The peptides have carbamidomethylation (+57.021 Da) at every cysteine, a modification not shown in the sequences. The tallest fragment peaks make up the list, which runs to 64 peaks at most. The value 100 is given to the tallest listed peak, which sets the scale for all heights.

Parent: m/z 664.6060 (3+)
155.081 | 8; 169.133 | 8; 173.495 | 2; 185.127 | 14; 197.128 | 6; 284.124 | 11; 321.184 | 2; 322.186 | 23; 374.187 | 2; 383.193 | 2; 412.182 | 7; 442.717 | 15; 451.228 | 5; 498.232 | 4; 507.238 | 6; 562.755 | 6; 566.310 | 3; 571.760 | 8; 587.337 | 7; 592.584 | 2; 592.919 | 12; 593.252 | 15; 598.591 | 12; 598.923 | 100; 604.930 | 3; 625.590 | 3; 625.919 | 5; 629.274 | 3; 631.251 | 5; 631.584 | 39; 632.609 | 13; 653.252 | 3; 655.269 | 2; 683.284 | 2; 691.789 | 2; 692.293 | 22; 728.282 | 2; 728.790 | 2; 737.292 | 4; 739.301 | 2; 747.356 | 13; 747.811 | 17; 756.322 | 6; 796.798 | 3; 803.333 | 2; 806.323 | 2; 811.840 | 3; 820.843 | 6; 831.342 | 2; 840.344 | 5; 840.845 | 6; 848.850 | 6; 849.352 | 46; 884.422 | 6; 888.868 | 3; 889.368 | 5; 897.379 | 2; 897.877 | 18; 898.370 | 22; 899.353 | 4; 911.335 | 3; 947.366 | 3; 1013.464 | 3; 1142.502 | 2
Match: VPGEQGS[Phospho]DEEHCK[Label:13C(6)15N(2)]EHR[Label:13C(6)15N(4)]
How sure: near certain
Modified residues: phosphorylation on S7, a heavy SILAC label on K13 and a heavy SILAC label on R16 | Molecular formula: C63[13C]12H117N20[15N]6O33PS | Mass error: +0.1 ppm | Share of listed intensity explained: 53% | Taxon: Homo sapiens
Peak annotations: y1 at 185.127; y2 at 322.186; y3 at 451.228; y4 at 587.337; y5^2+ at 374.187; y6 at 884.422; y6^2+ at 442.717; y7 at 1013.464; y7^2+ at 507.238; y8 at 1142.502; y8^2+ at 571.760; y9^2+ at 629.274; y15^3+ at 631.584; b2 at 197.128; b4 at 383.193; y7-H2O^2+ at 498.232; y8-H2O^2+ at 562.755; y11-H3PO4^2+ at 692.293; y12-H3PO4^2+ at 756.322; y12-NH3^2+ at 796.798; y13-H3PO4^2+ at 820.843; y14-H3PO4^2+ at 849.352; y15-H3PO4^2+ at 897.877; a2 at 169.133; int(PG) at 155.081; int(PGE) at 284.124; int(PGEQ) at 412.182; y15-H3PO4^2+ isotope at 898.370

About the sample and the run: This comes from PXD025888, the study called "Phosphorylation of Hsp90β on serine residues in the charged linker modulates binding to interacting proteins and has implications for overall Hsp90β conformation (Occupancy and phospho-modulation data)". Sample species: Homo sapiens. For these measurements the instrument was Orbitrap Fusion.